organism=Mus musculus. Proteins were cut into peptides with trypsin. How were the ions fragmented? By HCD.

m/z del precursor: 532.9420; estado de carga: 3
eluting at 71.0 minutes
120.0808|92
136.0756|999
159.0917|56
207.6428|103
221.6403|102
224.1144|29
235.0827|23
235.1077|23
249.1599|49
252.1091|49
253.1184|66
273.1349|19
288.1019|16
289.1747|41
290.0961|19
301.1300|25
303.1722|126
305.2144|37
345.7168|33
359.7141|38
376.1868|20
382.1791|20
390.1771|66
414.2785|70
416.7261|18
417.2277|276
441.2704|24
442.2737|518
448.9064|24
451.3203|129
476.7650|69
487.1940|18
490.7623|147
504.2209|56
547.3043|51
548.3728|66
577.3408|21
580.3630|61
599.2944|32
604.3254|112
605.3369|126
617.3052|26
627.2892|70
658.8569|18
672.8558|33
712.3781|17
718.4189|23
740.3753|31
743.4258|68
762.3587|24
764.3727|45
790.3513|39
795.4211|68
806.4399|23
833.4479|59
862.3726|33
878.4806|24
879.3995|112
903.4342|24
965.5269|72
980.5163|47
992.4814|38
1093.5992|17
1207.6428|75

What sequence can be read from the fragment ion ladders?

At charge 3+, a precursor m/z of 532.9420 gives a neutral mass of 1595.804 Da.

The y-ion series, read from the C-terminus, with a start of 19.018 (water plus a proton):
y2 253.1184: +234.1006 = a gap that fits A + Y, or F + S, or H + P (order open)
y3 390.1771: +137.0587 = H
y4 504.2209: +114.0438 = N
y5 617.3052: +113.0843 = L/I
y6 764.3727: +147.0675 = F
y7 879.3995: +115.0268 = D
y8 992.4814: +113.0819 = L/I
Subtract the last y ion from the whole peptide (MH+): 604.33 = a gap that fits H + Y, or N + W, after taking off the terminal +304.21 (order open)

b ladder from the N-terminus, baseline proton = 1.007:
b1 442.2737: +441.2664 = H with the terminal +304.21
b2 605.3369: +163.0632 = Y
b3 718.4189: +113.0820 = L/I
b4 833.4479: +115.0290 = D
b5 980.5163: +147.0684 = F
b6 1093.5992: +113.0829 = L/I
b7 1207.6428: +114.0436 = N
Remaining mass between the last b ion and MH+ - H2O: 371.16 = a gap, not read here

Together the steps give (tmtpro)-HYLDFLNH[234.1006 Da], with each open stretch written as its mass. L stands for leucine or isoleucine, which have the same mass.

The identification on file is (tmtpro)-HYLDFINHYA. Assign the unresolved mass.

234.1006 Da is YA, whose residues add up to 234.100.
Calculated mass 1595.806 Da; observed 1595.804 Da.

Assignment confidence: 99%
Annotated peaks:
120.0808 imm. F
136.0756 imm. Y
221.6403 b1^2
224.1144 NH-28 internal
235.1077 y2-18
252.1091 NH internal
253.1184 y2
273.1349 HY-28 internal
301.1300 HY internal
303.1722 b2^2
305.2144 tag ion
359.7141 b3^2
376.1868 LDF internal
390.1771 y3
414.2785 a1
417.2277 b4^2
442.2737 b1
487.1940 y4-17
490.7623 b5^2
504.2209 y4
547.3043 b6^2
577.3408 a2
604.3254 b7^2
605.3369 b2
617.3052 y5
672.8558 b8^2
718.4189 b3
764.3727 y6
833.4479 b4
862.3726 y7-17
879.3995 y7
980.5163 b5
992.4814 y8
1093.5992 b6
1207.6428 b7